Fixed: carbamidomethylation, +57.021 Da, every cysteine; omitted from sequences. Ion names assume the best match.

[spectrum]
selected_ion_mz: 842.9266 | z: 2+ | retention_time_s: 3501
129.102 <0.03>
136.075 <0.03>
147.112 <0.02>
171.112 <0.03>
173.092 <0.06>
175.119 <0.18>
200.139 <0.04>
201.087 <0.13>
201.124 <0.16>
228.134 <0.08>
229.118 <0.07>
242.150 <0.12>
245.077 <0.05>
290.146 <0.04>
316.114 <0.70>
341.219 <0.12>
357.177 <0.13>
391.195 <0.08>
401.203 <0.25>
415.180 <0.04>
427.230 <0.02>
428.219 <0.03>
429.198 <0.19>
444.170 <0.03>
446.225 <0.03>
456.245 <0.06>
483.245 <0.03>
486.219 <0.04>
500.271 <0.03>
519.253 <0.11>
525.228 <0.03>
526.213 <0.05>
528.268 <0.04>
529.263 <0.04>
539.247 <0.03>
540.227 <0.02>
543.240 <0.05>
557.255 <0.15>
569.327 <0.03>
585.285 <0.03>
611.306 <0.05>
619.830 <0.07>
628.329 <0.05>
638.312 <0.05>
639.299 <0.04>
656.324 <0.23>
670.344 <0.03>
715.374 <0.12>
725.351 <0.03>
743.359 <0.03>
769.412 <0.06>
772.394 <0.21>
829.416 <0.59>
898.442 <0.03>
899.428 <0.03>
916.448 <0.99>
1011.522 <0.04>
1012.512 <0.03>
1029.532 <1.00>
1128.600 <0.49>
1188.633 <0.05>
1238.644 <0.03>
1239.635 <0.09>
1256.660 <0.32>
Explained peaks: {"y1+ +R": 175.119, "y2+ +D": 290.146, "y3+ +T": 391.195, "y4+ +Q": 519.253, "y6+ +PV": 715.374, "y7+ +G": 772.394, "y8+ +G": 829.416, "y9+ +S": 916.448, "y10+ +L": 1029.532, "y11+ +V": 1128.600, "y12+ +Q": 1256.660, "b2+ +AE": 201.087, "b3+ +D": 316.114, "b4+ +I": 429.198, "b5+ +Q": 557.255, "b6+ +V": 656.324, "b7+ +L": 769.412, "y9-H2O+": 898.442, "y9-NH3+": 899.428, "y10-H2O+": 1011.522, "y10-NH3+": 1012.512, "y12-H2O+": 1238.644, "y12-NH3+": 1239.635, "y12-H2O++": 619.830, "b5-H2O+": 539.247, "b5-NH3+": 540.227, "b6-H2O+": 638.312, "b6-NH3+": 639.299, "a2+": 173.092, "a4+": 401.203, "a5+": 529.263, "a6+": 628.329, "internal QV-CO": 200.139, "internal LS": 201.124, "internal QV": 228.134, "internal DI": 229.118, "internal IQ": 242.150, "internal ED": 245.077, "internal IQV": 341.219, "internal DIQ": 357.177, "internal DIQV": 456.245, "internal EDIQ": 486.219}
Suggested sequence: AEDIQVLSGGPVQTDR (confident, 99%)
PTMs: none
Chemical formula: C70H117N21O27
Theoretical neutral mass: 1683.8428 Da
Mass error: -2.5 ppm
Backbone bonds with an ion: 13 of 15
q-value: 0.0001
Order taken from the database: A1-E2, P11-V12

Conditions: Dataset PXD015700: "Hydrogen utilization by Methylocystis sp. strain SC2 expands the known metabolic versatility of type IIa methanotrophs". The sample is from Methylocystis hydrogenophila. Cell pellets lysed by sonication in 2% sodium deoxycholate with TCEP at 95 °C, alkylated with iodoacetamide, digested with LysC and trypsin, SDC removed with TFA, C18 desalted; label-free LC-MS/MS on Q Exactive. Recorded for this sample: strain: SC2; material: cells. Digestion was done with trypsin. Acquisition was done on Q Exactive.